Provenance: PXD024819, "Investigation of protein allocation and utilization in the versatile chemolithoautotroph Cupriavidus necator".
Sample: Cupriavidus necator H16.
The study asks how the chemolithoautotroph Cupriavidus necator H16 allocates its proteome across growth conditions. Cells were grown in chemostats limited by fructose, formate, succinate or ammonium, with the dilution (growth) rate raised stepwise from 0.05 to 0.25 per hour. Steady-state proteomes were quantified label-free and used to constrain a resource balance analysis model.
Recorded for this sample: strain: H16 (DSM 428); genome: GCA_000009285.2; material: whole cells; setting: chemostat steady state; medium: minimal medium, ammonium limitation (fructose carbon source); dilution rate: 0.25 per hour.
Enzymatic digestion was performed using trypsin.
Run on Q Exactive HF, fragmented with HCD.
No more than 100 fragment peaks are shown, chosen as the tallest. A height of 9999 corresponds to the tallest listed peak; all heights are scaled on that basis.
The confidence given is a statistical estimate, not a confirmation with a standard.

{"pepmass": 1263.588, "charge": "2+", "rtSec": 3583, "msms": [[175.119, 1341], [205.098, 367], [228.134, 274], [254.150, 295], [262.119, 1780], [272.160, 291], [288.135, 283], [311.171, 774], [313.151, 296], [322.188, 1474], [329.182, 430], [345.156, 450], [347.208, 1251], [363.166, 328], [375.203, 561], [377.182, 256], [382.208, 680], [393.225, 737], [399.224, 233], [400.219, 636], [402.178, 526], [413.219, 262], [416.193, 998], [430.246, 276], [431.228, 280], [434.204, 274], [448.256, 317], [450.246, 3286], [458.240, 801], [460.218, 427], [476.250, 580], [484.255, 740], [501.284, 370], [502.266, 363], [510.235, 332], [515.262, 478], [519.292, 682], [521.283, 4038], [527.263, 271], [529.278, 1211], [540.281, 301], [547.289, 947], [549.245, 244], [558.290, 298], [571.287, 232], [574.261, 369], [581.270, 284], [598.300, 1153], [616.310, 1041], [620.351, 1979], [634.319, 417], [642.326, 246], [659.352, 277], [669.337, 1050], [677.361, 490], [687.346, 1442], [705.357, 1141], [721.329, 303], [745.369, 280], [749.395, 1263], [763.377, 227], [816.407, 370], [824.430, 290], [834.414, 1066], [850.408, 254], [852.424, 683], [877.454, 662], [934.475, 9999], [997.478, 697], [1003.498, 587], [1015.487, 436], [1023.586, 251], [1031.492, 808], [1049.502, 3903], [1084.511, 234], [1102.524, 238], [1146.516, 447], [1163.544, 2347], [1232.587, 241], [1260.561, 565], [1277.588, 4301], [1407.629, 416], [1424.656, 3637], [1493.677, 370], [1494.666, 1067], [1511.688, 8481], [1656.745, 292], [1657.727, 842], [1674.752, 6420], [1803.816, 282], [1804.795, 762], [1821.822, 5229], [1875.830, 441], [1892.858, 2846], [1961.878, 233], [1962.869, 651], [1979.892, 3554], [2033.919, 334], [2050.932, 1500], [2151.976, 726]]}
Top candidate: FGGLTASAFYSFNNN(+0.98)GQEVAGAFR
Confidence in the match: 99%
Modified residues: deamidation on N15
Monoisotopic mass: 2525.1612 Da
Bonds covered: 22 of 23
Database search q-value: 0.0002
Protein match: Porin (H16_A3402, Q0K6A1)
Organism: Cupriavidus necator
Neutral mass: 2525.161 Da
Residues whose order the peaks leave open: F1-G2
Peak assignments: y1 at 175.119, y2 at 322.188, y3 at 393.225, y4 at 450.246, y5 at 521.283, y6 at 620.351, y7 at 749.395, y8 at 877.454, y9 at 934.475, y10 at 1049.502, y11 at 1163.544, y12 at 1277.588, y13 at 1424.656, y14 at 1511.688, y15 at 1674.752, y16 at 1821.822, y17 at 1892.858, y18 at 1979.892, y19 at 2050.932, y20 at 2151.976, b2 at 205.098, b3 at 262.119, b4 at 375.203, b5 at 476.250, b6 at 547.289, b7 at 634.319, b8 at 705.357, b9 at 852.424, b10 at 1015.487, b11 at 1102.524, y10-H2O at 1031.492, y11-NH3 at 1146.516, y12-NH3 at 1260.561, y13-NH3 at 1407.629, y14-H2O at 1493.677, y14-NH3 at 1494.666, y15-H2O at 1656.745, y15-NH3 at 1657.727, y16-H2O at 1803.816, y16-NH3 at 1804.795, y17-NH3 at 1875.830, y18-H2O at 1961.878, y18-NH3 at 1962.869, b5-H2O at 458.240, b6-H2O at 529.278, b7-H2O at 616.310, b8-H2O at 687.346, b9-H2O at 834.414, b10-H2O at 997.478, b11-H2O at 1084.511, a4 at 347.208, a5 at 448.256, a6 at 519.292, a8 at 677.361, a9 at 824.430, int GGL at 228.134, int GLT-H2O at 254.150, int GLT at 272.160, int GGLT at 329.182, int ASAF at 377.182